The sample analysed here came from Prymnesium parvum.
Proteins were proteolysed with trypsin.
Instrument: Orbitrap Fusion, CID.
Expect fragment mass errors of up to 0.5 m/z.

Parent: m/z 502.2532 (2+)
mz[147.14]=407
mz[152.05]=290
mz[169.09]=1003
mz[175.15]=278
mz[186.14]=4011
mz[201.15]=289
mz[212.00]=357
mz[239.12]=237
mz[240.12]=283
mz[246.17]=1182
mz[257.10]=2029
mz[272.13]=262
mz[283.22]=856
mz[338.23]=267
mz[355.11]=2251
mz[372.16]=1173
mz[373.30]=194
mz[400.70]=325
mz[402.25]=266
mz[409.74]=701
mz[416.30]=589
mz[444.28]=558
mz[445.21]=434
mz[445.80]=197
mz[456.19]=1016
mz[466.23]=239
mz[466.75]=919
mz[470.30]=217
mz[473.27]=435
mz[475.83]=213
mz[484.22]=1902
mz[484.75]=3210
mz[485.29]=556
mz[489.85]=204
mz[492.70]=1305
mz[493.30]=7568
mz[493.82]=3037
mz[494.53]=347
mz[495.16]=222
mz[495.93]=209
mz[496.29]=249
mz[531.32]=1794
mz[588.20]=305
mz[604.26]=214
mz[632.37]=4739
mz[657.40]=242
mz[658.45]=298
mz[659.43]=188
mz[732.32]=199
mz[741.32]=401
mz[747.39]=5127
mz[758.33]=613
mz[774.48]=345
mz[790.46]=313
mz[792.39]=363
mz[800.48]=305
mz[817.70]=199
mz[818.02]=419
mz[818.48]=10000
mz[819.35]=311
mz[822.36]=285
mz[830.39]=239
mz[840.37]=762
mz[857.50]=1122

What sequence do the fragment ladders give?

The precursor appears at m/z 502.2532 with charge 2+; its neutral mass is 1002.492 Da.

Reading from the C-terminal end, the y series starts at water plus a proton (19.018):
y1 147.14: +128.12 = K/Q
y2 246.17: +99.03 = V
y4 416.30: +170.13 = a mass that would fit A + V, or G + L/I
y5 531.32: +115.02 = D
y6 632.37: +101.05 = T
y7 747.39: +115.02 = D
y8 818.48: +71.09 = A
The last y ion falls 185.02 short of MH+, which corresponds to a mass that would fit A + N, or G + K/Q

Series: b; read from: N-terminus; start: a proton (1.007):
b2 186.14: +185.13 = a mass that would fit A + N, or G + K/Q
b3 257.10: +70.96 = A
b4 372.16: +115.06 = D
b5 473.27: +101.11 = T
b6 588.20: +114.93 = D
b8 758.33: +170.13 = a mass that would fit A + V, or G + L/I
b9 857.50: +99.17 = V
Spacing between the final b ion and MH+ minus water: 127.99 = K/Q

Sequence with mass gaps: [185.13 Da]ADTD[170.13 Da]V(K/Q).

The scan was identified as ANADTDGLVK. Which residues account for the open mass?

- AN: calculated 185.080, observed 185.13
- GL: calculated 170.106, observed 170.13
Its calculated mass is 1002.498 Da, and the precursor gives 1002.492.

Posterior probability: 99%
Ions assigned: y8 (818.48), precursor-18^2 (493.30), y7 (747.39), y6 (632.37), b2 (186.14), b4-17 (355.11), b3 (257.10), y5 (531.32), y2 (246.17), b4 (372.16), b9 (857.50), b5-17 (456.19), b2-17 (169.09), y9^2 (466.75), b9-17 (840.37), y8^2 (409.74), b8 (758.33), y4 (416.30), b5 (473.27), y1 (147.14), b8-17 (741.32), y8 isotope (819.35), y8-18 (800.48), b6 (588.20), b3-17 (240.12), b3-18 (239.12), b4 isotope (373.30)